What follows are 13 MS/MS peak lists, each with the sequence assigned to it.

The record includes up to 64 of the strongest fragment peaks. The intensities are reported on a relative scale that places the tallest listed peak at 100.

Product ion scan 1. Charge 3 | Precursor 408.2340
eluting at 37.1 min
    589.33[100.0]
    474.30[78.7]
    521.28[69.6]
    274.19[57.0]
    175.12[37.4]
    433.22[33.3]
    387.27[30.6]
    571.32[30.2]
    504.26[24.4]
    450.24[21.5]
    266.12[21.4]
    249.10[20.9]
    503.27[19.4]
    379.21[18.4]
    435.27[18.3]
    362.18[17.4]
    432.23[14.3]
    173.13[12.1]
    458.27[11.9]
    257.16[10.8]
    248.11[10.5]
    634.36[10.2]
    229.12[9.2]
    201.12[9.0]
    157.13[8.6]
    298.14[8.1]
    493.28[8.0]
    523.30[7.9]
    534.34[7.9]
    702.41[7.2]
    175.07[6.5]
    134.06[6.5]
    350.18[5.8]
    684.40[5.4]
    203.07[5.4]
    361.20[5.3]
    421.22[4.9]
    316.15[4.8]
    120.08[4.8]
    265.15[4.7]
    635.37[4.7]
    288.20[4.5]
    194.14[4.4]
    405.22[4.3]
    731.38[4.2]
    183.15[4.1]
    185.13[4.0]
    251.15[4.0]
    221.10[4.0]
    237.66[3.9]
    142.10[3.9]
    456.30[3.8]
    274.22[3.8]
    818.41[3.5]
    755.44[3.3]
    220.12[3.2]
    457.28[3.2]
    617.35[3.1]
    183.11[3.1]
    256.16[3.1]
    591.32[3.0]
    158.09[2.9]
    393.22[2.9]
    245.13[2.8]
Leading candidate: QHLAALDSLVR
Match probability: 0.99
Calculated mass: 1221.6830 Da; Precursor mass error: -2.3 ppm; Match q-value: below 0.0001
Fragment matches: 157.13 [int. LA-CO]; 158.09 [y1-NH3]; 173.13 [int. SL-CO]; 175.07 [int. DS-CO]; 175.12 [y1]; 183.11 [int. SL-H2O]; 185.13 [int. LA]; 194.14 [y3 2+]; 201.12 [int. SL]; 203.07 [int. DS]; 229.12 [int. LD]; 237.66 [y4 2+]; 248.11 [b2-H2O]; 249.10 [b2-NH3]; 251.15 [int. HL]; 256.16 [int. LAA]; 257.16 [y2-NH3]; 266.12 [b2]; 274.19 [y2]; 298.14 [int. LDS-H2O]; 316.15 [int. LDS]; 361.20 [b3-H2O]; 362.18 [b3-NH3]; 379.21 [b3]; 387.27 [y3]; 393.22 [int. HLAA]; 432.23 [b4-H2O]; 433.22 [b4-NH3]; 450.24 [b4]; 457.28 [y4-NH3]; 474.30 [y4]; 493.28 [a5]; 503.27 [b5-H2O]; 504.26 [b5-NH3]; 521.28 [b5]; 571.32 [y5-H2O]; 589.33 [y5]; 634.36 [b6]; 684.40 [y6-H2O]; 702.41 [y6]; 731.38 [b7-H2O]; 755.44 [y7-H2O]; 818.41 [b8-H2O]

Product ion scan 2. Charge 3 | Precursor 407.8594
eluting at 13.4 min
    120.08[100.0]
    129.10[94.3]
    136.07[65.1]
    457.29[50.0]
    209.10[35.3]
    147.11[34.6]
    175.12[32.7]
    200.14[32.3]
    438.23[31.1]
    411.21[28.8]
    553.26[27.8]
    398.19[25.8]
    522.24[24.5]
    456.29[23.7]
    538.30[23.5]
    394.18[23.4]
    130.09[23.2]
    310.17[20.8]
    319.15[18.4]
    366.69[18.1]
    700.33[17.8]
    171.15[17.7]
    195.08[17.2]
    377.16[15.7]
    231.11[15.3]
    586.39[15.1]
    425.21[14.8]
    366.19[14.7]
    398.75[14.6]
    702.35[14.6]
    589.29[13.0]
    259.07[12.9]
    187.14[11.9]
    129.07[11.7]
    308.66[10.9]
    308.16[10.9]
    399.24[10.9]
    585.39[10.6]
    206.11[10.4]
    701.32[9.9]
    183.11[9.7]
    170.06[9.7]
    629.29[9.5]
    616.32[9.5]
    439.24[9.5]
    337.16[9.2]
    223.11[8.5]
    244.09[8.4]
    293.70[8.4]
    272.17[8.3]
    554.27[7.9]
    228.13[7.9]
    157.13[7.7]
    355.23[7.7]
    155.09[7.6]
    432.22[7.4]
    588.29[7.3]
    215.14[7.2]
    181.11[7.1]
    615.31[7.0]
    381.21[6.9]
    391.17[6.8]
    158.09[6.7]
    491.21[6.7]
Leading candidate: HAQGQFDGAYK
Match probability: 0.99
Calculated mass: 1220.5574 Da; Precursor mass error: -0.9 ppm; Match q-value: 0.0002
Fragment matches: 120.08 [Imm-F]; 129.10 [y1-H2O]; 130.09 [y1-NH3]; 136.07 [Imm-Y]; 147.11 [y1]; 181.11 [a2]; 209.10 [b2]; 244.09 [int. DGA]; 310.17 [y2]; 319.15 [b3-H2O]; 337.16 [b3]; 377.16 [b4-NH3]; 381.21 [y3]; 394.18 [b4]; 438.23 [y4]; 522.24 [b5]; 553.26 [y5]; 700.33 [y6]

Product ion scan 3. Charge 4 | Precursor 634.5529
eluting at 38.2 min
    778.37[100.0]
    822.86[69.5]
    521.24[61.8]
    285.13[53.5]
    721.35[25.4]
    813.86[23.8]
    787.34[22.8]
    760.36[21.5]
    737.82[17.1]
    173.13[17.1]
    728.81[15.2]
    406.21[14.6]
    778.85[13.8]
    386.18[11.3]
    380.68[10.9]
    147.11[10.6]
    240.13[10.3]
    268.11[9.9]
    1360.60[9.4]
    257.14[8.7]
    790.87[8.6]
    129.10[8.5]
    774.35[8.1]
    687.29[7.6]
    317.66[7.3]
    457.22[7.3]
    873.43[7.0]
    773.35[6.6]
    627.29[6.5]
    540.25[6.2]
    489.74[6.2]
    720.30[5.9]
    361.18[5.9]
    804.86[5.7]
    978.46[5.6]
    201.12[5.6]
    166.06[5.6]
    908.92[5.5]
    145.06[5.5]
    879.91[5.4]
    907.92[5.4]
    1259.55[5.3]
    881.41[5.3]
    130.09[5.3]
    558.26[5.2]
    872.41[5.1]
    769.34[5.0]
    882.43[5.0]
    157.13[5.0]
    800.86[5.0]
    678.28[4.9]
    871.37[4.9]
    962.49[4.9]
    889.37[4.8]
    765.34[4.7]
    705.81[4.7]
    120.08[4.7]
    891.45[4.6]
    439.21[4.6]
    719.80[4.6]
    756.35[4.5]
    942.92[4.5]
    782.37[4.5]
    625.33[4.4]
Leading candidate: FHTATSEDSM[Oxidation]LHTVAIGSLDC[Carbamidomethyl]VK
Match probability: 0.99
Calculated mass: 2534.1781 Da; Precursor mass error: +1.7 ppm; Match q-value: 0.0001
Fragment matches: 120.08 [Imm-F]; 129.10 [y1-H2O]; 130.09 [y1-NH3]; 145.06 [int. GS]; 147.11 [y1]; 173.13 [int. TV-CO]; 201.12 [int. TV]; 257.14 [a2]; 285.13 [b2]; 317.66 [y5 2+]; 361.18 [y6 2+]; 380.68 [y7-H2O 2+]; 386.18 [b3]; 406.21 [y3]; 439.21 [b4-H2O]; 457.22 [b4]; 521.24 [y4]; 540.25 [b5-H2O]; 558.26 [b5]; 627.29 [b6-H2O]; 678.28 [b12-H2O 2+]; 687.29 [b12 2+]; 721.35 [y6]; 728.81 [b13-H2O 2+]; 737.82 [b13 2+]; 760.36 [y7-H2O]; 774.35 [b7]; 778.37 [y7]; 787.34 [b14 2+]; 813.86 [b15-H2O 2+]; 822.86 [b15 2+]; 872.41 [y16-H2O 2+]; 873.43 [y8-H2O]; 881.41 [y16 2+]; 889.37 [b8]; 891.45 [y8]; 907.92 [b17 2+]; 962.49 [y9]

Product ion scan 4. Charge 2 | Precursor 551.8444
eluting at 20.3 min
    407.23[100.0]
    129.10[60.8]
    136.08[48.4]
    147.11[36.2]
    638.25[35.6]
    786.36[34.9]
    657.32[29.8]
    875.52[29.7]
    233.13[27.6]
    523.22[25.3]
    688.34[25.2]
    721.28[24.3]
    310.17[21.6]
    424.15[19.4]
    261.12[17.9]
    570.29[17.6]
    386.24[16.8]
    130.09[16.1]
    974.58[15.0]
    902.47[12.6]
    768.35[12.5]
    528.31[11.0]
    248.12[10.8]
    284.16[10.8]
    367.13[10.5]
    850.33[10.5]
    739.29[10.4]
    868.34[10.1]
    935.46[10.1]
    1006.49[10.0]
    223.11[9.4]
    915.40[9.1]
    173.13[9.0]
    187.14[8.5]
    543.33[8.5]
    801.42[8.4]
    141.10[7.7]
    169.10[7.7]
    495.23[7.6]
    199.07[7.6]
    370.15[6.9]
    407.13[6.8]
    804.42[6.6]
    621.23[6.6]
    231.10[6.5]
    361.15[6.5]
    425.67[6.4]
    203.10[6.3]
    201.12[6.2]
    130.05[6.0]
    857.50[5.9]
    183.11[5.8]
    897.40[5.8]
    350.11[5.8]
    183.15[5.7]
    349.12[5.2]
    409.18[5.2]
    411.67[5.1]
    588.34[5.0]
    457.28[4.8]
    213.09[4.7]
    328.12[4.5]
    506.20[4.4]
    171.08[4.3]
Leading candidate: KVGTTGVITVK
Match probability: 0.90
Calculated mass: 1101.6758 Da; Precursor mass error: -1.4 ppm; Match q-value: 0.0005
Fragment matches: 129.10 [y1-H2O]; 130.09 [y1-NH3]; 147.11 [y1]; 386.24 [b4]; 543.33 [prec-NH3 2+]; 857.50 [b9]; 875.52 [y9]; 974.58 [y10]

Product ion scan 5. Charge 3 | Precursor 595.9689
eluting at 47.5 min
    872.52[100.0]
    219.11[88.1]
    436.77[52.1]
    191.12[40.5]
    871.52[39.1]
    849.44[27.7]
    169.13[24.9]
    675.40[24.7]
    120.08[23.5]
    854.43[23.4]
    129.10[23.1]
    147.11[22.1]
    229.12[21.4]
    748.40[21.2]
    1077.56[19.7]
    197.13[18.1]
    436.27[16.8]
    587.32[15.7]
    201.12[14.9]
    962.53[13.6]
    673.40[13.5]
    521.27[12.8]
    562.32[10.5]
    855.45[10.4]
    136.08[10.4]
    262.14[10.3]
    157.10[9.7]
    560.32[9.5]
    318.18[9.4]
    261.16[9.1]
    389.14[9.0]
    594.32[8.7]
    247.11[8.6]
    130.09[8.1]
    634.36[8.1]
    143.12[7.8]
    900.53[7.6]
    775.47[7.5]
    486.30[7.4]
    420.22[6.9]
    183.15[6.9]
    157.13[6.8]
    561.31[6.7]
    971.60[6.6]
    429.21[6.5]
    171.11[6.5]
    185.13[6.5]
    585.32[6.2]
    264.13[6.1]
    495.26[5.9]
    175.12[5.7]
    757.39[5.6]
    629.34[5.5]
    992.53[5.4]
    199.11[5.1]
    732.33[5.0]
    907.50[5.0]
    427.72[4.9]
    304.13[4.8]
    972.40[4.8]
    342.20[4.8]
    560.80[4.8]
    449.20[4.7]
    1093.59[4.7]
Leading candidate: GVM[Oxidation]PIAM[Oxidation]VTPYVSNFK
Match probability: 0.99
Calculated mass: 1784.8841 Da; Precursor mass error: +0.4 ppm; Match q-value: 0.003
Fragment matches: 120.08 [Imm-F]; 129.10 [a2]; 130.09 [y1-NH3]; 136.08 [Imm-Y]; 147.11 [y1]; 157.10 [b2]; 304.13 [b3]; 427.72 [y7 2+]; 495.26 [y4]; 585.32 [b6]; 594.32 [y5]; 757.39 [y6]; 854.43 [y7]

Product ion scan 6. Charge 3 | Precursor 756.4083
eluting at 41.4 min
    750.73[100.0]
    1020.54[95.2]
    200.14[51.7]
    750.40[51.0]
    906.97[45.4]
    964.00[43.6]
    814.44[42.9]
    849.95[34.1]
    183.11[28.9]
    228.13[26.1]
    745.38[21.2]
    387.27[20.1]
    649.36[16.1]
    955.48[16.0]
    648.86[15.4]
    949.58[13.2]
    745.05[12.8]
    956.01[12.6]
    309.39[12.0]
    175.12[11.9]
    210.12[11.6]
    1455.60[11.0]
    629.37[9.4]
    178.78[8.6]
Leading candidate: QVLNNASMIHQRPLYDVLR
Match probability: 0.99
Calculated mass: 2266.2005 Da; Precursor mass error: +1.2 ppm; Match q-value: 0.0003
Fragment matches: 175.12 [y1]; 200.14 [a2]; 210.12 [b2-H2O]; 228.13 [b2]; 387.27 [y3]; 648.86 [y10 2+]; 745.38 [b13 2+]; 750.40 [prec-H2O 3+]; 750.73 [prec-NH3 3+]; 814.44 [y13 2+]; 849.95 [y14 2+]; 906.97 [y15 2+]; 955.48 [y16-NH3 2+]; 964.00 [y16 2+]; 1020.54 [y17 2+]

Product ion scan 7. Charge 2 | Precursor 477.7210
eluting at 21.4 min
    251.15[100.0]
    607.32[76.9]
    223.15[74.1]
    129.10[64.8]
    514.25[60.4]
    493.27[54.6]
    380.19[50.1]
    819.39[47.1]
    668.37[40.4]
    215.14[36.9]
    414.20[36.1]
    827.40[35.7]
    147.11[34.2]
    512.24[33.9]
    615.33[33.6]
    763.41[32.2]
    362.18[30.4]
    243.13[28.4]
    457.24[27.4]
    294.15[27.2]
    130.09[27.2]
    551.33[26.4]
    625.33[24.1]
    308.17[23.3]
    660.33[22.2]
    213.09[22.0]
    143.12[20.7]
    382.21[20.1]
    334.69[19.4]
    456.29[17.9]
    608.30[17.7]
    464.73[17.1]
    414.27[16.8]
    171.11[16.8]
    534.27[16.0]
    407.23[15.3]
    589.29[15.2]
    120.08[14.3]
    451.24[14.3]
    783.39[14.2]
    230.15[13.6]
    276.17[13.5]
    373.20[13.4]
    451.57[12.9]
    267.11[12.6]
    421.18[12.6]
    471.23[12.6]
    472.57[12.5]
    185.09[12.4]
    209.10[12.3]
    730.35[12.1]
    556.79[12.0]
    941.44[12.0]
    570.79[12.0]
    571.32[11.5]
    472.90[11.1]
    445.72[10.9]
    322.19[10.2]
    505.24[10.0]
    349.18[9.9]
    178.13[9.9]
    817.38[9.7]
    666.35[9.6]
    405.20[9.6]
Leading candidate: M[Oxidation]FADGEIR
Match probability: 0.90
Calculated mass: 953.4277 Da; Precursor mass error: -0.2 ppm; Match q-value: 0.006
Fragment matches: 120.08 [Imm-F]; 267.11 [a2]; 445.72 [prec-CH4SO 2+]; 457.24 [y4-NH3]; 589.29 [y5]; 660.33 [y6]

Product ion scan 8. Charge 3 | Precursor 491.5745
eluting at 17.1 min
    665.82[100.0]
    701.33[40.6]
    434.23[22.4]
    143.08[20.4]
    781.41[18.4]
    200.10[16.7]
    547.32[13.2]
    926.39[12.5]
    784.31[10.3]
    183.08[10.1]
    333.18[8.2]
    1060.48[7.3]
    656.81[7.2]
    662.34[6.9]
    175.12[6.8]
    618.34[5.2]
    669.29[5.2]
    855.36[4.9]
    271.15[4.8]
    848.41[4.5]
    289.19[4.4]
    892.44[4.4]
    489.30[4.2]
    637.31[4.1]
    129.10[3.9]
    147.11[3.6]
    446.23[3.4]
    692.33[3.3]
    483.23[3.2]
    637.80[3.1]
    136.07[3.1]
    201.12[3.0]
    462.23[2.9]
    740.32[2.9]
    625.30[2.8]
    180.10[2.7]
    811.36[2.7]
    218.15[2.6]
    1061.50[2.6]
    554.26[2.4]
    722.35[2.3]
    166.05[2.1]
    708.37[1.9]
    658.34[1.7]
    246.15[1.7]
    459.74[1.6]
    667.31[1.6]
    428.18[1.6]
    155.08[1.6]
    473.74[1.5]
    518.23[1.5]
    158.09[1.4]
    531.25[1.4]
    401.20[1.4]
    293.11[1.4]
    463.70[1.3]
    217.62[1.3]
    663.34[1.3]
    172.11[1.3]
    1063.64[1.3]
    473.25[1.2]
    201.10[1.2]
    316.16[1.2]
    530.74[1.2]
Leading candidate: AAGGRPDADDLTSAR
Match probability: 0.99
Calculated mass: 1471.7015 Da; Precursor mass error: +0.1 ppm; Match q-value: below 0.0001
Fragment matches: 143.08 [b2]; 158.09 [y1-NH3]; 172.11 [a3]; 175.12 [y1]; 200.10 [b3]; 201.10 [b3 isotope]; 217.62 [y4 2+]; 246.15 [y2]; 271.15 [int. GGR]; 316.16 [y3-NH3]; 333.18 [y3]; 434.23 [y4]; 463.70 [b10 2+]; 530.74 [y10 2+]; 531.25 [y10 2+ isotope]; 547.32 [y5]; 625.30 [b7]; 637.31 [y12 2+]; 656.81 [y13-H2O 2+]; 662.34 [y6]; 665.82 [y13 2+]; 692.33 [y14-H2O 2+]; 701.33 [y14 2+]; 811.36 [b9]; 848.41 [y8]; 926.39 [b10]; 1060.48 [y10]

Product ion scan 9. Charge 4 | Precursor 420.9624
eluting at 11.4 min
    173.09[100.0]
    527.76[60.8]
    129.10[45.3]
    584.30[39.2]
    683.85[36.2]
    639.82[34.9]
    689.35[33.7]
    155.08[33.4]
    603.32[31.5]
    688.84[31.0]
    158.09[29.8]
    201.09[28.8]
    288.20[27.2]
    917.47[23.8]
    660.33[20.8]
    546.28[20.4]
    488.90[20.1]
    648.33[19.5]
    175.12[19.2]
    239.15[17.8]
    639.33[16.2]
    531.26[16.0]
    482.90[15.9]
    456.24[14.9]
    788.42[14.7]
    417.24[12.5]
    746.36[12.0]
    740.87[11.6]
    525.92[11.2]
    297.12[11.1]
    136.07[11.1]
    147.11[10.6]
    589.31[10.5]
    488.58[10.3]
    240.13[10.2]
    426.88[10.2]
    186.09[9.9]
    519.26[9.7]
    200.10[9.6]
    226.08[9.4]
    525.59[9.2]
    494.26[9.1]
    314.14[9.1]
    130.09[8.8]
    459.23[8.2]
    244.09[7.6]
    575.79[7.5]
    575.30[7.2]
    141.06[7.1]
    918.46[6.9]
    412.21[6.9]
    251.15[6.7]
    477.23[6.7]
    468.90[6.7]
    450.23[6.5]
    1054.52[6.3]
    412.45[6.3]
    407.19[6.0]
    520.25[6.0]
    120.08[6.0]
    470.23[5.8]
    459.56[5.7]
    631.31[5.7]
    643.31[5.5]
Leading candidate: AENAQLHEKNEELR
Match probability: 0.99
Calculated mass: 1679.8227 Da; Precursor mass error: -1.3 ppm; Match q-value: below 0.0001
Fragment matches: 158.09 [y1-NH3]; 173.09 [a2]; 175.12 [y1]; 186.09 [int. NA]; 200.10 [int. AQ]; 201.09 [b2]; 226.08 [int. EN-H2O]; 244.09 [int. EN]; 251.15 [int. LH]; 288.20 [y2]; 297.12 [b3-H2O]; 314.14 [int. NAQ]; 417.24 [y3]; 450.23 [y7-H2O 2+]; 456.24 [y11 3+]; 459.23 [y7 2+]; 494.26 [y12 3+]; 527.76 [y8 2+]; 546.28 [y4]; 575.30 [y9-H2O 2+]; 575.79 [y9-NH3 2+]; 584.30 [y9 2+]; 639.33 [y10-H2O 2+]; 639.82 [y10-NH3 2+]; 643.31 [y5-NH3]; 648.33 [y10 2+]; 660.33 [y5]; 683.85 [y11 2+]; 740.87 [y12 2+]; 746.36 [b7-H2O]; 788.42 [y6]; 917.47 [y7]; 1054.52 [y8]

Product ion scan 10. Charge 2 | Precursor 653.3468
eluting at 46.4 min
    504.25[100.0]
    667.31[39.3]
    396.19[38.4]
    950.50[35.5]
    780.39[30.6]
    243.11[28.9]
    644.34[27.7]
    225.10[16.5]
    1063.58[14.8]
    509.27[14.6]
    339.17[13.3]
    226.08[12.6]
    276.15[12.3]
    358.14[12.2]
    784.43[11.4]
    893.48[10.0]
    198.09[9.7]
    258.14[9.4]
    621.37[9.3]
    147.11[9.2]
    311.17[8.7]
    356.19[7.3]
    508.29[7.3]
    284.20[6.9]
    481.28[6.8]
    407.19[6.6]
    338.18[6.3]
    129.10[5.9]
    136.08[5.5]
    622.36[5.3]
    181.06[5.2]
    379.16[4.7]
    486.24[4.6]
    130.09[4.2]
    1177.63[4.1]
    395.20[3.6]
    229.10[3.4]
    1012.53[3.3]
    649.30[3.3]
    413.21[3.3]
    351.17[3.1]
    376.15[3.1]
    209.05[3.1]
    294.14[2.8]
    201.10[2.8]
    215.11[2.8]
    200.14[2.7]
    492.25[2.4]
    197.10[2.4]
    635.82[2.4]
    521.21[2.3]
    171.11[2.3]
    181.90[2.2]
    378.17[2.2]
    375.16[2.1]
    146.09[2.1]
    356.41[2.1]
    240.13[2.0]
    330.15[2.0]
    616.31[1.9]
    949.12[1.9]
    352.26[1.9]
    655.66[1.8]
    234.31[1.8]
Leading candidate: QNLGLLYPMEK
Match probability: 0.99
Calculated mass: 1304.6799 Da; Precursor mass error: -0.6 ppm; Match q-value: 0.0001
Fragment matches: 129.10 [y1-H2O]; 130.09 [y1-NH3]; 136.08 [Imm-Y]; 147.11 [y1]; 171.11 [int. LG]; 201.10 [int. PM-CO]; 215.11 [a2]; 225.10 [b2-H2O]; 226.08 [b2-NH3]; 229.10 [int. PM]; 243.11 [b2]; 258.14 [y2-H2O]; 276.15 [y2]; 284.20 [int. LGL]; 338.18 [b3-H2O]; 339.17 [b3-NH3]; 356.19 [b3]; 358.14 [int. PME]; 395.20 [b4-H2O]; 396.19 [b4-NH3]; 407.19 [y3]; 413.21 [b4]; 486.24 [y4-H2O]; 504.25 [y4]; 508.29 [b5-H2O]; 509.27 [b5-NH3]; 521.21 [int. YPME]; 621.37 [b6-H2O]; 622.36 [b6-NH3]; 644.34 [prec-H2O 2+]; 649.30 [y5-H2O]; 667.31 [y5]; 780.39 [y6]; 784.43 [b7-H2O]; 893.48 [y7]; 950.50 [y8]; 1012.53 [b9-H2O]; 1063.58 [y9]; 1177.63 [y10]

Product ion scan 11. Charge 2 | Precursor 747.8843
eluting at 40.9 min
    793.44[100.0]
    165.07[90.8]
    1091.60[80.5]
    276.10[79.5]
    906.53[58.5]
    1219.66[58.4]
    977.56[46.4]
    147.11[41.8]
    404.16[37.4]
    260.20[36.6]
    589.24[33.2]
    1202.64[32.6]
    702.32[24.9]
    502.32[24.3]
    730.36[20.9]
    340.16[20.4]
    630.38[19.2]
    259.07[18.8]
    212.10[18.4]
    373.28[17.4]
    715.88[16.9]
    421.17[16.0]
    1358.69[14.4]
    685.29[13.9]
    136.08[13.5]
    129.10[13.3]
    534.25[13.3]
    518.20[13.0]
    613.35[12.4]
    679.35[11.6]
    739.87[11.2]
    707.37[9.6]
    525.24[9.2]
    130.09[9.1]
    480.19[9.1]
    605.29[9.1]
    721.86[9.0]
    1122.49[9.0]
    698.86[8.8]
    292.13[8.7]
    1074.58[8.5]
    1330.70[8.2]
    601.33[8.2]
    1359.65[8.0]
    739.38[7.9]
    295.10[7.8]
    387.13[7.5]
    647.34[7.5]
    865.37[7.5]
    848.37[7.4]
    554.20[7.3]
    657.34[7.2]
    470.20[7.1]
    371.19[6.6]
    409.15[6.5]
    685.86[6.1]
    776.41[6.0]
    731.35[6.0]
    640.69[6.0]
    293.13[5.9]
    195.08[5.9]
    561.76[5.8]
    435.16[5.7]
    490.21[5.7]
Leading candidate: M[Oxidation]QQNAIYQEIIK
Match probability: 0.99
Calculated mass: 1493.7548 Da; Precursor mass error: -0.5 ppm; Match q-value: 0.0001
Fragment matches: 129.10 [y1-H2O]; 130.09 [y1-NH3]; 136.08 [Imm-Y]; 147.11 [y1]; 212.10 [b2-CH4SO]; 259.07 [b2-NH3]; 260.20 [y2]; 276.10 [b2]; 292.13 [int. YQ]; 340.16 [b3-CH4SO]; 371.19 [int. QEI]; 373.28 [y3]; 387.13 [b3-NH3]; 404.16 [b3]; 421.17 [int. YQE]; 490.21 [a4]; 502.32 [y4]; 518.20 [b4]; 525.24 [b5-CH4SO]; 534.25 [int. IYQE]; 589.24 [b5]; 601.33 [y10-H2O 2+]; 613.35 [y5-NH3]; 630.38 [y5]; 685.29 [b6-NH3]; 702.32 [b6]; 715.88 [prec-CH4SO 2+]; 776.41 [y6-NH3]; 793.44 [y6]; 906.53 [y7]; 977.56 [y8]; 1074.58 [y9-NH3]; 1091.60 [y9]; 1122.49 [b9]; 1202.64 [y10-NH3]; 1219.66 [y10]; 1330.70 [y11-NH3]

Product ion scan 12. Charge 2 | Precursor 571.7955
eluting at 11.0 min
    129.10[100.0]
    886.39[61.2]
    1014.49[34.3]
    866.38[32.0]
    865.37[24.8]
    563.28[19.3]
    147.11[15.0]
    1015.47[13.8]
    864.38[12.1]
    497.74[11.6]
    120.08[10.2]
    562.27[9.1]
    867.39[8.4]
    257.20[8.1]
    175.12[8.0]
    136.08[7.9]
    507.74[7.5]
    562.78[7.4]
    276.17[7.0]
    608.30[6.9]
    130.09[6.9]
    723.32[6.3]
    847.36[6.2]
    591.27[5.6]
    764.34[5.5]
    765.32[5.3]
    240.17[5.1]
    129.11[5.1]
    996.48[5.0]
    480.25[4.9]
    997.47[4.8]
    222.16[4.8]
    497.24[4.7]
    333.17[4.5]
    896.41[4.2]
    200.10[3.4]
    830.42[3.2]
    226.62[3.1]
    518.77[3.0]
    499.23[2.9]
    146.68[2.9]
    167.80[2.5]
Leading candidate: KKYDQFGEK
Match probability: 0.99
Calculated mass: 1141.5768 Da; Precursor mass error: -0.3 ppm; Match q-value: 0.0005
Fragment matches: 120.08 [Imm-F]; 129.10 [y1-H2O]; 130.09 [y1-NH3]; 136.08 [Imm-Y]; 147.11 [y1]; 240.17 [b2-NH3]; 257.20 [b2]; 333.17 [y3]; 480.25 [y4]; 499.23 [y8-NH3 2+]; 507.74 [y8 2+]; 562.78 [prec-H2O 2+]; 563.28 [prec-NH3 2+]; 591.27 [y5-NH3]; 608.30 [y5]; 723.32 [y6]; 886.39 [y7]; 996.48 [b8]; 997.47 [y8-NH3]; 1014.49 [y8]

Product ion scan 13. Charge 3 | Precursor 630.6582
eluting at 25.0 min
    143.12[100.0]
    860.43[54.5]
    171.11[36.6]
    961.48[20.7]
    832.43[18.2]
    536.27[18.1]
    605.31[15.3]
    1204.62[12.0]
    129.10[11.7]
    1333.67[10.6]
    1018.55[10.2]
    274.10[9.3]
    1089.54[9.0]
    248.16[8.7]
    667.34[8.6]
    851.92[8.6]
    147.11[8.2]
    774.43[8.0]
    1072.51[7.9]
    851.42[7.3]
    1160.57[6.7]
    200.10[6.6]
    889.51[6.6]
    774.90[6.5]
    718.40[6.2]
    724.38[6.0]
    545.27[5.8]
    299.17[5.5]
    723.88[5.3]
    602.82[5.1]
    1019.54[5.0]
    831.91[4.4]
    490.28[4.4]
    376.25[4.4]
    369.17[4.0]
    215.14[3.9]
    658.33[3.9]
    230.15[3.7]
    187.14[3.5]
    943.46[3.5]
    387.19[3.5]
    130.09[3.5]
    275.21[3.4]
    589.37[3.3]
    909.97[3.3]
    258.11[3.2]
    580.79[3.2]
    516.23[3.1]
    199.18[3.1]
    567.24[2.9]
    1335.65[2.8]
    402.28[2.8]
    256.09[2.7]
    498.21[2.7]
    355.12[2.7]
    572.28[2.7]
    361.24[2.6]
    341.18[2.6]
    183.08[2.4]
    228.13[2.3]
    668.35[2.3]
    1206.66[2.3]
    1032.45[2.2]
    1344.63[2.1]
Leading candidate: AVGDTIEWEDGKNVTKK
Match probability: 0.99
Calculated mass: 1888.9531 Da; Precursor mass error: -0.2 ppm; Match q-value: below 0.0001
Fragment matches: 129.10 [y1-H2O]; 130.09 [y1-NH3]; 143.12 [a2]; 147.11 [y1]; 171.11 [b2]; 187.14 [int. TI-CO]; 215.14 [int. TI]; 228.13 [b3]; 230.15 [int. TK]; 256.09 [int. GDT-H2O]; 274.10 [int. GDT]; 275.21 [y2]; 376.25 [y3]; 387.19 [int. GDTI]; 589.37 [y5]; 602.82 [y10 2+]; 658.33 [y11-H2O 2+]; 667.34 [y11 2+]; 723.88 [y12 2+]; 724.38 [y12 2+ isotope]; 831.91 [y14 2+]; 851.42 [y15-H2O 2+]; 851.92 [y15-NH3 2+]; 860.43 [y15 2+]; 889.51 [y8]; 909.97 [y16 2+]; 1018.55 [y9]; 1204.62 [y10]; 1333.67 [y11]

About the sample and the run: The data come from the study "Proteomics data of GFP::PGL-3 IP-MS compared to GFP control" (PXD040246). Species: Caenorhabditis elegans. Experimental condition: material: embryos; treatment: heat stress (26 °C); extract: GFP-Trap immunoprecipitation. The enzyme used for digestion was trypsin. Setup: Orbitrap Exploris 480, HCD.